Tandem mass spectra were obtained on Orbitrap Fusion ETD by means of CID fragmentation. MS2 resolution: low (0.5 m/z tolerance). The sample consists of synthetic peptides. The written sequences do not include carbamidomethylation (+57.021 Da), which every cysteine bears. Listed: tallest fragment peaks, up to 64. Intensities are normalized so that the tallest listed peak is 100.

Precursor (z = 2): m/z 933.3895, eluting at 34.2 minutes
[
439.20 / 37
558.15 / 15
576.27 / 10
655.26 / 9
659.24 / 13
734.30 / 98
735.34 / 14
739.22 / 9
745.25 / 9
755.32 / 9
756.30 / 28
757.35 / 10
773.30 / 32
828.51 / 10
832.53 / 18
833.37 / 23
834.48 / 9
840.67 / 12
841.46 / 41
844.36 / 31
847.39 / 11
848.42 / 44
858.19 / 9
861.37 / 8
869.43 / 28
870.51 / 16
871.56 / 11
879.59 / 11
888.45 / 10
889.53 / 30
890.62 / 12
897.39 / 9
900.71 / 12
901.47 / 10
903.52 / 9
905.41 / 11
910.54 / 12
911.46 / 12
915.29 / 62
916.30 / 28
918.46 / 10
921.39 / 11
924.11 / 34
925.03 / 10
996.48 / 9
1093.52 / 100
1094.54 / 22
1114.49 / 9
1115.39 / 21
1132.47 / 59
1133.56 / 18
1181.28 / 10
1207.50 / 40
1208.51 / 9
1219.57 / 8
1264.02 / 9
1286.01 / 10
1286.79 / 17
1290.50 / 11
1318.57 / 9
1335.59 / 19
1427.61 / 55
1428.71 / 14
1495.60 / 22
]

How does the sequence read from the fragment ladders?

The precursor ion (m/z 933.3895, charge 2+) has a neutral mass of 1864.764 Da.

Starting from water plus a proton (19.018), the y series reads from the C-terminus:
y 439.20: +420.18 = a gap, left open
y 576.27: +137.07 = H
y 734.30: +158.03 = a gap consistent with A + S, or G + T
y 833.37: +99.07 = V
y 996.48: +163.11 = Y
y 1093.52: +97.04 = P
y 1207.50: +113.98 = N
y 1335.59: +128.09 = K/Q
y 1495.60: +160.01 = C(+57.02)
From the final y ion to the whole peptide (MH+): 370.17 = a gap, left open

b ladder, read from the N-terminal end, beginning with a proton (1.007):
b 659.24: +658.23 = a gap, left open
b 773.30: +114.06 = N
b 1132.47: +359.17 = a gap, left open
b 1219.57: +87.10 = S
b 1290.50: +70.93 = A
b 1427.61: +137.11 = H
(MH+ - H2O) less the final b ion: 420.15 = a gap, left open

So far the sequence reads [370.17 Da]C(K/Q)NPYVSAH[420.18 Da], with masses in place of the unread parts.

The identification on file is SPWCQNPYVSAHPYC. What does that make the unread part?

- SPW: calculated 370.164, observed 370.17
- PYC(cam): calculated 420.147, observed 420.18
The peptide's calculated mass is 1864.766 Da.

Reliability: 0.99
Peak identities: y3 439.20, y4 576.27, y6 734.30, y7 833.37, y8 996.48, y9 1093.52, y10 1207.50, y11 1335.59, y12 1495.60, y13^2 841.46, b5 659.24, b6 773.30, b9 1132.47, b10 1219.57, b11 1290.50, b12 1427.61, b14^2 844.36, y4-H2O 558.15, y11-NH3 1318.57, b6-H2O 755.32, b6-NH3 756.30, b9-H2O 1114.49, b9-NH3 1115.39, a6 745.25, precursor-H2O^2 924.11, y6+i 735.34, b6-NH3+i 757.35, y7+i 834.48, y9+i 1094.54, b9+i 1133.56, y10+i 1208.51, b12+i 1428.71